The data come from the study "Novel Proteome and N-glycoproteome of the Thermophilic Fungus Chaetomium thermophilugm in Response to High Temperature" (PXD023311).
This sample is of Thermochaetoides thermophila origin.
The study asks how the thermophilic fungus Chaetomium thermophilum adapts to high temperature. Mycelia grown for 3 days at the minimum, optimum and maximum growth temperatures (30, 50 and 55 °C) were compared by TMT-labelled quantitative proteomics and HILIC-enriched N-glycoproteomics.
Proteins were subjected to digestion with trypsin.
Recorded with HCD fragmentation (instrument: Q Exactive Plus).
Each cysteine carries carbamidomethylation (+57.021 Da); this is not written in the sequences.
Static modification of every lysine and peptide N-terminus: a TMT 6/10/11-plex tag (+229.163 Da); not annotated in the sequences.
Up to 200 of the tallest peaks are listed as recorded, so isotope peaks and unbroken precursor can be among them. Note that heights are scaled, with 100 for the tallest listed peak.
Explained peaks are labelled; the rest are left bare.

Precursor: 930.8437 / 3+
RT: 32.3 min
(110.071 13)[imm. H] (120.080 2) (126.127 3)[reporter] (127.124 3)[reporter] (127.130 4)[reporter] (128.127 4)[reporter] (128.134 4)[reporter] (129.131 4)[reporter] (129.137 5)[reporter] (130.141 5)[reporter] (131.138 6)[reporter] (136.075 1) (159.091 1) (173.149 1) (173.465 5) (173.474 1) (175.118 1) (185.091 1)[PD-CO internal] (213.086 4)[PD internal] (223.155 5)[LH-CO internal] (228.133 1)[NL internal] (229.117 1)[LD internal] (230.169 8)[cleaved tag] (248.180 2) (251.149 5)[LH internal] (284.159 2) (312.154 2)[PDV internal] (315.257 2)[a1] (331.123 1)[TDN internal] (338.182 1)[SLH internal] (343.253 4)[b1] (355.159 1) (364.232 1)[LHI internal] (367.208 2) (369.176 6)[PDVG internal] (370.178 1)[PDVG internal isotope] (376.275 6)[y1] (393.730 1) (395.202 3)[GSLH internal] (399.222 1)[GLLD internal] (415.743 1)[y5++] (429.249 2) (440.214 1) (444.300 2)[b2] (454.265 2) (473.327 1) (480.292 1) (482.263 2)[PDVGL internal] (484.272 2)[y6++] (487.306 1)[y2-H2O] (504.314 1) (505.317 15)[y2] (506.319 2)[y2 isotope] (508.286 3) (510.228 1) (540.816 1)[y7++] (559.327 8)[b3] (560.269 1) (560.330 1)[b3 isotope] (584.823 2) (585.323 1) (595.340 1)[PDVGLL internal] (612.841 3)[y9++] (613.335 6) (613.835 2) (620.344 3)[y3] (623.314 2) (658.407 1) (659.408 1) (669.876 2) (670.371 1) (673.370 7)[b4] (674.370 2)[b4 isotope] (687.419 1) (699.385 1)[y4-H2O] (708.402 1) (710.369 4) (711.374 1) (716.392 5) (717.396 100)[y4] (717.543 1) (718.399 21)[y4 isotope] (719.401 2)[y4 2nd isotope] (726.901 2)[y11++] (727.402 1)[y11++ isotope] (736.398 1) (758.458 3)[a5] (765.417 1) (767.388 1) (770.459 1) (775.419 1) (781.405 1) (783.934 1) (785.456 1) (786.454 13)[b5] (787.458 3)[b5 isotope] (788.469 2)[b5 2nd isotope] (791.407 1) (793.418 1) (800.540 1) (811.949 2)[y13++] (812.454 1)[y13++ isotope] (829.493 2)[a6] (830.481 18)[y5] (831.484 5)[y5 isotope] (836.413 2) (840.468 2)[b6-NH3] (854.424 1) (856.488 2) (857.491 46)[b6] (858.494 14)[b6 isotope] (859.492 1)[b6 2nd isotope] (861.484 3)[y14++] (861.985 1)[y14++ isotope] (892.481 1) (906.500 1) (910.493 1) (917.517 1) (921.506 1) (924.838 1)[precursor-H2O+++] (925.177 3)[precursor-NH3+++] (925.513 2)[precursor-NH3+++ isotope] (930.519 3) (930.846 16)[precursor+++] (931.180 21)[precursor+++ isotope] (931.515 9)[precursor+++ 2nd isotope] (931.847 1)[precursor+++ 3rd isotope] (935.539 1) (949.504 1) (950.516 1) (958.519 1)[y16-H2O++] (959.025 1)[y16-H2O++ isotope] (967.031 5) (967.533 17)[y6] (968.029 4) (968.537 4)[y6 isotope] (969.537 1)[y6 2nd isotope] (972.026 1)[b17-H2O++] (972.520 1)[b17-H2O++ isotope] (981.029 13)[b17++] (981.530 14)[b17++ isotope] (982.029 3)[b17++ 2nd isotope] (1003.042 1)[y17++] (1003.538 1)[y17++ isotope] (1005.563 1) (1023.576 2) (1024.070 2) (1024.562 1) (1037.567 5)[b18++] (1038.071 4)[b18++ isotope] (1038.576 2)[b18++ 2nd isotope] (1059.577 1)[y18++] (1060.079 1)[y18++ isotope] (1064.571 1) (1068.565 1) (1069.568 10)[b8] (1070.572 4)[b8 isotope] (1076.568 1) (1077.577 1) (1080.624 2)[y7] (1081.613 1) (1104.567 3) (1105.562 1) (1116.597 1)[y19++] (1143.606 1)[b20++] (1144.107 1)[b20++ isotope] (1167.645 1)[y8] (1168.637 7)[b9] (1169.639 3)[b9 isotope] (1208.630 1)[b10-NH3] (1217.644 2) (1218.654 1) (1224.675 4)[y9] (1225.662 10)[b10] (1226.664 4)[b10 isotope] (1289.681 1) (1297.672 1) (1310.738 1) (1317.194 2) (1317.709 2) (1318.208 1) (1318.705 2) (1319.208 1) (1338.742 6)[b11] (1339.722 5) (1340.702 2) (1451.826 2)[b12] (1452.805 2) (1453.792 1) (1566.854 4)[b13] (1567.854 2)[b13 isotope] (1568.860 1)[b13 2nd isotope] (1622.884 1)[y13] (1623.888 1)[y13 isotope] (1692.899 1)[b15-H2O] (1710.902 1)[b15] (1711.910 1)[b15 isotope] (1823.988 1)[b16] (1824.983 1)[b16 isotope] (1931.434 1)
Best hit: ITDNLAPDVGLLDGSLHIPDEK
Certainty: very strong, 99%
Modified residues: only the fixed ones
Molecular formula: C118[13C]8H206N28[15N]2O40
Calculated mass: 2789.5217 Da
Precursor mass error: -4.4 ppm
Backbone bonds with an ion: 20 of 21
Taxon: Chaetomium thermophilum
Precursor neutral mass: 2789.509 Da